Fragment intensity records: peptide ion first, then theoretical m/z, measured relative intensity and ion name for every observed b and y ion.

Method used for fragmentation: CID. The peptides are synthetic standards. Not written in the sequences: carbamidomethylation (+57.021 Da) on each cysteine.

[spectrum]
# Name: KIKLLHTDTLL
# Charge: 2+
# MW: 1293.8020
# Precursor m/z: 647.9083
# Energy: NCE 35
m/z|intensité (%)|attribution
242.186|3|b2
245.186|6|y2
298.728|3|b5^2
346.234|3|y3
350.187|2|y6^2
370.281|5|b3
461.261|3|y4
463.271|2|y8^2
475.295|5|b8^2
483.365|7|b4
525.819|19|b9^2
527.319|2|y9^2
562.308|5|y5
582.361|100|b10^2
583.861|14|y10^2
596.449|17|b5
699.367|22|y6
733.508|18|b6
812.451|8|y7
834.556|6|b7
925.535|10|y8
949.583|14|b8
1050.631|7|b9
1053.630|12|y9
1163.715|2|b10
1166.714|7|y10

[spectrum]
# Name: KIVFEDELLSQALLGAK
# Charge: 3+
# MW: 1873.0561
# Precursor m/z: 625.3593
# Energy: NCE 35
m/z|intensité (%)|attribution
218.150|3|y2
242.186|1|b2
275.171|23|y3
341.255|5|b3
350.721|2|y7^2
388.255|17|y4
394.237|13|y8^2
431.221|1|b7^2
450.779|10|y9^2
487.763|6|b8^2
488.323|7|b4
501.340|22|y5
507.321|3|y10^2
544.305|27|b9^2
572.377|31|y6
587.821|18|b10^2
617.366|5|b5
651.851|11|b11^2
687.369|33|b12^2
700.435|20|y7
732.393|2|b6
743.911|28|b13^2
767.412|3|y14^2
787.467|54|y8
800.453|49|b14^2
828.964|19|b15^2
861.435|14|b7
864.483|100|b16^2
873.488|1|y16^2
900.551|10|y9
974.519|28|b8
1087.603|11|b9
1174.635|2|b10

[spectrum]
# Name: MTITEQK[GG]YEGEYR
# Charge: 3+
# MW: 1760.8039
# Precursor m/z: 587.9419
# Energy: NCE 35
m/z|intensité (%)|attribution
233.095|7|b2
338.182|8|y2
408.680|3|y6^2
447.227|2|b4
467.225|2|y3
473.737|2|b7^2
524.246|24|y4
529.749|6|y7^2
555.268|3|b8^2
576.270|7|b5
593.778|1|y8^2
619.790|3|b9^2
653.289|18|y5
658.299|7|y9^2
704.328|4|b6
708.823|33|y10^2
712.822|2|b11^2
765.365|100|y11^2
816.352|62|y6
946.466|2|b7

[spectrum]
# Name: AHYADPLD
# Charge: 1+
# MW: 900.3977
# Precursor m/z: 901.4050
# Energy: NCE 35
m/z|intensité (%)|attribution
344.182|7|y3
372.167|17|b3
443.204|8|b4
459.209|4|y4
530.246|3|y5
558.231|100|b5
655.283|3|b6
693.309|18|y6
768.367|42|b7
830.368|2|y7

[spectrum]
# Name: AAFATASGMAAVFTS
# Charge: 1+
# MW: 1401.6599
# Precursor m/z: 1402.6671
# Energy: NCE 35
m/z|intensité (%)|attribution
533.272|2|b6
677.325|2|b8
783.371|5|y8
808.366|12|b9
870.403|4|y9
879.403|21|b10
950.440|37|b11
1042.487|2|y11
1049.508|100|b12
1113.525|1|y12
1196.577|49|b13
1297.625|49|b14
1331.630|2|y14

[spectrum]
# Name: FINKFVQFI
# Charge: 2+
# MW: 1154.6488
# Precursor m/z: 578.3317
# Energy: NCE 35
m/z|intensité (%)|attribution
261.160|14|b2
279.170|49|y2
375.203|9|b3
391.234|1|y6^2
407.229|24|y3
439.250|11|b7^2
448.255|3|y7^2
503.298|23|b4
504.797|33|y8^2
506.297|9|y4
512.784|100|b8^2
650.366|8|b5
653.366|10|y5
749.434|47|b6
781.461|6|y6
877.493|87|b7
895.504|51|y7
1024.562|19|b8

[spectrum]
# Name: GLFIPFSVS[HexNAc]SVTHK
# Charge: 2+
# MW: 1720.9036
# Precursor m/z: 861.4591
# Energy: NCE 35
m/z|intensité (%)|attribution
284.172|2|y2
318.181|30|b3
385.219|4|y3
431.265|22|b4
484.288|1|y4
528.318|2|b5
571.320|5|y5
646.330|31|y10^2
675.386|15|b6
702.872|9|y11^2
762.419|6|b7
776.406|5|y12^2
788.406|2|b13^2
832.948|6|y13^2
960.500|4|y7
1047.532|5|y8
1194.600|2|y9
1291.653|100|y10
1404.737|2|y11
1575.805|1|b13

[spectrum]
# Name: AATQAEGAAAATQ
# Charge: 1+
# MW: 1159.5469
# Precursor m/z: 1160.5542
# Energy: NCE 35
m/z|intensité (%)|attribution
390.198|1|y4
532.273|1|y6
572.267|4|b6
589.294|8|y7
629.289|4|b7
700.326|22|b8
718.337|10|y8
771.363|56|b9
789.374|6|y9
842.400|78|b10
913.437|100|b11
917.432|10|y10
1014.485|83|b12
1018.480|6|y11

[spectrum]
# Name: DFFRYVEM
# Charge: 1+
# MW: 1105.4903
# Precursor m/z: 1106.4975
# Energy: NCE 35
m/z|intensité (%)|attribution
410.171|2|b3
566.272|8|b4
697.334|2|y5
729.336|3|b5
828.404|5|b6
844.402|4|y6
957.446|30|b7
991.471|100|y7

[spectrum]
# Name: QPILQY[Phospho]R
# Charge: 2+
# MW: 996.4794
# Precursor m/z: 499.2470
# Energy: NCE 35
m/z|intensité (%)|attribution
175.119|5|y1
330.149|8|y4^2
339.203|2|b3
386.691|42|y5^2
418.149|83|y2
435.218|60|y6^2
452.287|4|b4
546.207|100|y3
659.291|70|y4
772.375|10|y5
823.375|1|b6

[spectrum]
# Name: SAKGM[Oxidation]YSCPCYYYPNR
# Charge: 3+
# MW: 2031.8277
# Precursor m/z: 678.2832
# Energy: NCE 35
m/z|intensité (%)|attribution
287.171|1|b3
371.165|2|b7^2
386.215|36|y3
438.206|2|y6^2
451.181|8|b8^2
491.228|4|b5
499.707|2|b9^2
549.278|37|y4
566.748|100|y8^2
579.722|11|b10^2
646.763|22|y9^2
654.292|8|b6
661.254|38|b11^2
690.279|3|y10^2
712.341|43|y5
741.324|9|b7
742.786|20|b12^2
771.811|4|y11^2
824.317|32|b13^2
872.844|1|b14^2
873.839|4|y13^2
875.405|19|y6
901.354|38|b8
929.865|1|b15^2
937.887|1|y14^2
1035.435|4|y7
1132.488|22|y8
1158.438|2|b10
1292.519|1|y9

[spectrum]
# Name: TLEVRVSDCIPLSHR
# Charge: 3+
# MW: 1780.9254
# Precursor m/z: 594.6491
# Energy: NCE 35
m/z|intensité (%)|attribution
175.119|2|y1
215.139|5|b2
305.177|31|y5^2
312.178|2|y2
344.182|2|b3
361.719|3|y6^2
399.210|10|y3
441.734|7|y7^2
443.250|2|b4
450.743|2|b8^2
499.248|3|y8^2
512.294|8|y4
530.758|23|b9^2
542.764|4|y9^2
587.300|7|b10^2
609.347|100|y5
635.827|1|b11^2
670.349|2|y11^2
692.369|2|b12^2
698.420|6|b6
719.883|7|y12^2
722.431|4|y6
735.885|2|b13^2
784.404|72|y13^2
785.452|21|b7
804.414|4|b14^2
840.946|3|y14^2
882.461|3|y7
900.479|7|b8
1060.509|17|b9
1173.593|17|b10

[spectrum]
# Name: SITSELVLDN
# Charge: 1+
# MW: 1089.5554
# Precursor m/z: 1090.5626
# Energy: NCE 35
m/z|intensité (%)|attribution
460.240|3|y4
573.324|5|y5
631.330|18|b6
702.367|6|y6
730.398|65|b7
789.399|11|y7
843.482|43|b8
890.447|11|y8
958.509|100|b9
1003.531|2|y9

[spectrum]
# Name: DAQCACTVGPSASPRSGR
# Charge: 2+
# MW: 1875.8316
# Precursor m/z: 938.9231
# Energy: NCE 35
m/z|intensité (%)|attribution
546.198|1|b5
572.326|2|y5
659.358|1|y6
666.328|1|y13^2
781.862|3|y15^2
845.891|2|y16^2
881.410|100|y17^2
906.344|2|b8
914.480|3|y9
971.502|4|y10